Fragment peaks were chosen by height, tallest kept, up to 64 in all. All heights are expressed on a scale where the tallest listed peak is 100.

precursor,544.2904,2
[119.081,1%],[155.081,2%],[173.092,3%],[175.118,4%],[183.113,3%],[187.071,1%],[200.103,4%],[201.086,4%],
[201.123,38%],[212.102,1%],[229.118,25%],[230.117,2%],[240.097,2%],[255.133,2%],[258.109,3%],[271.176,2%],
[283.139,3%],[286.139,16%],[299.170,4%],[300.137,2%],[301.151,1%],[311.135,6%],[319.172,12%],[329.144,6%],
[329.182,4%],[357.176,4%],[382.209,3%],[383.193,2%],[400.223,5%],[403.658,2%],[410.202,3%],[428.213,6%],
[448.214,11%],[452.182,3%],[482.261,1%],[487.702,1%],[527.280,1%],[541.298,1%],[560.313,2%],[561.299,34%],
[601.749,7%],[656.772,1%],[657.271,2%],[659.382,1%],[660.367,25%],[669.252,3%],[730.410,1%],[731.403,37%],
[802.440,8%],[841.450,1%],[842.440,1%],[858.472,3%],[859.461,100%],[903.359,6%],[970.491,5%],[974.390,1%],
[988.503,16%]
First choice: VEGAAVLQ(deam)GSR
Estimated probability: 0.99
Chemical formula: C45H78N14O17
Monoisotopic mass: 1086.5669 Da
Precursor error: -0.6 ppm
Source protein: tRNA (adenine(37)-N6)-methyltransferase (TRMO, Q9BU70)
Residues: 292-302
Residues the ladder does not order: G9-S10
Fragment assignments:
[119.081,1%] unknown,[155.081,2%] unknown,[173.092,3%] unknown,[175.118,4%] y(1),[183.113,3%] unknown,[187.071,1%] int(EG),[200.103,4%] int(GAA),[201.086,4%] unknown,
[201.123,38%] a(2),[212.102,1%] unknown,[229.118,25%] b(2),[230.117,2%] unknown,[240.097,2%] int(EGA-18),[255.133,2%] unknown,[258.109,3%] int(EGA),[271.176,2%] unknown,
[283.139,3%] unknown,[286.139,16%] b(3),[299.170,4%] int(GAAV),[300.137,2%] unknown,[301.151,1%] unknown,[311.135,6%] unknown,[319.172,12%] y(3),[329.144,6%] int(EGAA),
[329.182,4%] a(4),[357.176,4%] b(4),[382.209,3%] unknown,[383.193,2%] unknown,[400.223,5%] unknown,[403.658,2%] unknown,[410.202,3%] b(5)-18,[428.213,6%] b(5),
[448.214,11%] y(4),[452.182,3%] unknown,[482.261,1%] unknown,[487.702,1%] unknown,[527.280,1%] b(6),[541.298,1%] unknown,[560.313,2%] unknown,[561.299,34%] y(5),
[601.749,7%] unknown,[656.772,1%] unknown,[657.271,2%] unknown,[659.382,1%] unknown,[660.367,25%] y(6),[669.252,3%] unknown,[730.410,1%] unknown,[731.403,37%] y(7),
[802.440,8%] y(8),[841.450,1%] y(9)-18,[842.440,1%] y(9)-17,[858.472,3%] unknown,[859.461,100%] y(9),[903.359,6%] unknown,[970.491,5%] y(10)-18,[974.390,1%] unknown,
[988.503,16%] y(10)

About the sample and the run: This one is from Homo sapiens. Digested with trypsin. Spectra were acquired by HCD fragmentation.